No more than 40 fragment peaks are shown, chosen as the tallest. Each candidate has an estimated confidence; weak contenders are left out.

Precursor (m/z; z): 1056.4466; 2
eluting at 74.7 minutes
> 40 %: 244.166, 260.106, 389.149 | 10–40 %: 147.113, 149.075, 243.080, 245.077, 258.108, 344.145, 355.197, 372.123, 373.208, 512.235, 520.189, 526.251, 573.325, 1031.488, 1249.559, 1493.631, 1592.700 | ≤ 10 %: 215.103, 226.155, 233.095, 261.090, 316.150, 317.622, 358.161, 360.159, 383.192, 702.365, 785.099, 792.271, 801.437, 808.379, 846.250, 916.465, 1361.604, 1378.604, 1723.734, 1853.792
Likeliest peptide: MQEMVDESMDDVESIEPK
Probability: 0.99
PTMs: none; Mass error: +2.0 ppm; Cleavages seen: 14 of 17; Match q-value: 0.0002; Observed mass: 2110.879 Da; Order not fixed by the main ion series: M1-Q2, S8-M9, S14-I15
Labelled peaks:
147.113  y1
244.166  y2
373.208  y3
573.325  y5
702.365  y6
801.437  y7
916.465  y8
1031.488  y9
1249.559  y11
1378.604  y12
1493.631  y13
1592.700  y14
1723.734  y15
260.106  b2
389.149  b3
520.189  b4
226.155  y2-H2O
355.197  y3-H2O
243.080  b2-NH3
372.123  b3-NH3
215.103  int VD
233.095  int EM-CO
245.077  int DE
258.108  int QE
261.090  int EM
316.150  int VES
344.145  int VDE
360.159  int EMV

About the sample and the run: Proteins were digested with trypsin. Mass spectrometer used: Q Exactive.